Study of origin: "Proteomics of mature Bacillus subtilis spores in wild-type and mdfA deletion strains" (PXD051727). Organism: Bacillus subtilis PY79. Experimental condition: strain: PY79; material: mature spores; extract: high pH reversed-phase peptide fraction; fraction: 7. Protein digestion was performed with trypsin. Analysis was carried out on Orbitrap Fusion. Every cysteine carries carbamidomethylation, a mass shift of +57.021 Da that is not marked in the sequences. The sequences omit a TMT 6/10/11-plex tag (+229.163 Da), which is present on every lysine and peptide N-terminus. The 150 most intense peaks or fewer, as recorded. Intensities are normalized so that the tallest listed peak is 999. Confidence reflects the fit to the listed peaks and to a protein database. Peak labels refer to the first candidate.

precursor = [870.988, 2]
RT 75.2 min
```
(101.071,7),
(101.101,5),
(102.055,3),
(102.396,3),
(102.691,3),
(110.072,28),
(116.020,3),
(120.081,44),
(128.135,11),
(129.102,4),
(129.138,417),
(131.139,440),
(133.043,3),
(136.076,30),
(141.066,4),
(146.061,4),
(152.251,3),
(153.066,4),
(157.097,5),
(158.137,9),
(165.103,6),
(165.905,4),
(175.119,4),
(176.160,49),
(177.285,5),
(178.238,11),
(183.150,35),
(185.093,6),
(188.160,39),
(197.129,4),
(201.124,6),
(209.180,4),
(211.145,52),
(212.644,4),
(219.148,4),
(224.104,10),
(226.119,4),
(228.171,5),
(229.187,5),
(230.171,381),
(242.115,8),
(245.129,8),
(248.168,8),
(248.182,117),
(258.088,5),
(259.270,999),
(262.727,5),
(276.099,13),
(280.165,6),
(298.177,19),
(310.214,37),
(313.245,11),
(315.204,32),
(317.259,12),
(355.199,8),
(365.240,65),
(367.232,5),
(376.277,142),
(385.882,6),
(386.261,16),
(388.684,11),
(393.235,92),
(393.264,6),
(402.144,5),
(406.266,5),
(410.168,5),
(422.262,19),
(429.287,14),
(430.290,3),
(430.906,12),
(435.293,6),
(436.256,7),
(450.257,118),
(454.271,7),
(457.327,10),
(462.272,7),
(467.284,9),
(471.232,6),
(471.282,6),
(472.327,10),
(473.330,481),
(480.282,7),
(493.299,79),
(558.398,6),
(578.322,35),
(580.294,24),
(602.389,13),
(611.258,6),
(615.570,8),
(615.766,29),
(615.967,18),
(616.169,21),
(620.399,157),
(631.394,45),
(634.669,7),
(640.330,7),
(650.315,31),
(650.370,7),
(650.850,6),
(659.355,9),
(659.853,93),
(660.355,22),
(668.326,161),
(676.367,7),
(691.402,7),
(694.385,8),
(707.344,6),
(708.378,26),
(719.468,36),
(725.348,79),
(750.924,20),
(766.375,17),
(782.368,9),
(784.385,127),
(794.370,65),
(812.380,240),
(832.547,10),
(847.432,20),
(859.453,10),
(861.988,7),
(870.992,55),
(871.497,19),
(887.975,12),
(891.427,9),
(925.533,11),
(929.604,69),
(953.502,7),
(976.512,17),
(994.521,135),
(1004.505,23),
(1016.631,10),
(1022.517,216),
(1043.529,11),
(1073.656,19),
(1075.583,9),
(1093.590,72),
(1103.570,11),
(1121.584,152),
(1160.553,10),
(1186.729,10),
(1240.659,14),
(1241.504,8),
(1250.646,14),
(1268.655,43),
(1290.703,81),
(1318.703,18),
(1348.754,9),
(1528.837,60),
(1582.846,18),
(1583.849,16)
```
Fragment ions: 376.277 [y1 +K], 473.330 [y2 +P], 620.399 [y3 +F], 719.468 [y4 +V], 832.547 [y5 +L], 929.604 [y6 +P], 1016.631 [y7 +S], 1073.656 [y8 +G], 1348.754 [y10 +GW(diox)], 393.235 [b1 +Y], 450.257 [b2 +G], 668.326 [b3 +W(diox)], 725.348 [b4 +G], 812.380 [b5 +S], 1022.517 [b7 +PL], 1121.584 [b8 +V], 1268.655 [b9 +F], 602.389 [y3-H2O], 650.315 [b3-H2O], 707.344 [b4-H2O], 794.370 [b5-H2O], 891.427 [b6-H2O], 1004.505 [b7-H2O], 1103.570 [b8-H2O], 1250.646 [b9-H2O], 365.240 [a1], 422.262 [a2], 640.330 [a3], 784.385 [a5], 994.521 [a7], 1093.590 [a8], 1240.659 [a9], 861.988 [p-H2O++], 870.992 [p++], 157.097 [internal SP-CO], 183.150 [internal PL-CO], 185.093 [internal SP], 211.145 [internal PL], 224.104 [internal GSP-H2O], 242.115 [internal GSP], 245.129 [internal FP], 276.099 [internal GW(diox)], 280.165 [internal SPL-H2O], 298.177 [internal SPL], 310.214 [internal PLV], 355.199 [internal GSPL], 120.081 [F immonium], 136.076 [Y immonium], 230.171 [whole tag], 128.135 [reporter ion], 129.138 [reporter ion], 131.139 [reporter ion], 871.497 [p++ isotope]
Top hit: YGW(diox)GSPLVFPK
Match probability: 90%
Modified residues: dioxidation on W3
Formula: C79[13C]8H127N15[15N]2O20
Backbone bonds with an ion: 10 of 10
Protein's organism: Bacillus subtilis
Stretches of unproven order: none